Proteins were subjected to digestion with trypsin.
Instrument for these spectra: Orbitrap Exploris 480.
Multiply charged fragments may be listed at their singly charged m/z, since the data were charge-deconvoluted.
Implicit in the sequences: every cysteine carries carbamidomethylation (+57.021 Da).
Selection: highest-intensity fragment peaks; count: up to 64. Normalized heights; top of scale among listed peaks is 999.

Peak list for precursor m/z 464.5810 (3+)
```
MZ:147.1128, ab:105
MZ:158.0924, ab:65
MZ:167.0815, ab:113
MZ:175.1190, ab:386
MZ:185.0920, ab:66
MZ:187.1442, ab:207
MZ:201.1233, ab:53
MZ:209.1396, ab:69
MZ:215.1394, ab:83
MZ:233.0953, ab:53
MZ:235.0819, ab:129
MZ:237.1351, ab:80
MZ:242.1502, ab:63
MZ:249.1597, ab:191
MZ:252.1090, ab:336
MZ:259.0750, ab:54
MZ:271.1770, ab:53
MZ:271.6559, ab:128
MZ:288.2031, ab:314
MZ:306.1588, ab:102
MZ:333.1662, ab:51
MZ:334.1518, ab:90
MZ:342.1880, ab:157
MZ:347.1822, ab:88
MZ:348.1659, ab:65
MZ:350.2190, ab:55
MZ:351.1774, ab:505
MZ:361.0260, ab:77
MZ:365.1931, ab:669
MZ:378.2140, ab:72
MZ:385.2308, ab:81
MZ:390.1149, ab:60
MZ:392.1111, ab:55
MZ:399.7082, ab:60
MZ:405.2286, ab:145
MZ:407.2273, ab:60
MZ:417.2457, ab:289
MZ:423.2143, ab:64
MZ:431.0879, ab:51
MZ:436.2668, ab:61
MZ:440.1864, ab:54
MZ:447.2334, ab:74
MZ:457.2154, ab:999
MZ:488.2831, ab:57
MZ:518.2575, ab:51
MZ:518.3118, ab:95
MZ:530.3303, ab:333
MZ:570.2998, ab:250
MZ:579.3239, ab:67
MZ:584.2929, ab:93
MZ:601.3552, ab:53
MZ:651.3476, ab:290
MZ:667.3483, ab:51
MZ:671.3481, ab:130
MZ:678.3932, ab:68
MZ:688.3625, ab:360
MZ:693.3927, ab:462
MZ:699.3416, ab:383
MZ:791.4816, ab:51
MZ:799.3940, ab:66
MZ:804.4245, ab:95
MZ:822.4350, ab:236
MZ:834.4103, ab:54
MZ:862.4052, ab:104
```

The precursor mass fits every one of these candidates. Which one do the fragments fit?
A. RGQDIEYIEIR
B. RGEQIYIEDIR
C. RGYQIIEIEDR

Result: A, RGQDIEYIEIR.

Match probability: 99%
Ions assigned:
158.0924  y1-NH3
175.1190  y1
271.1770  y2-NH3
288.2031  y2
342.1880  b3
417.2457  y3
440.1864  b4-NH3
457.2154  b4
530.3303  y4
570.2998  b5
671.3481  a6
693.3927  y5
699.3416  b6
804.4245  y6-H2O
822.4350  y6
834.4103  a7
862.4052  b7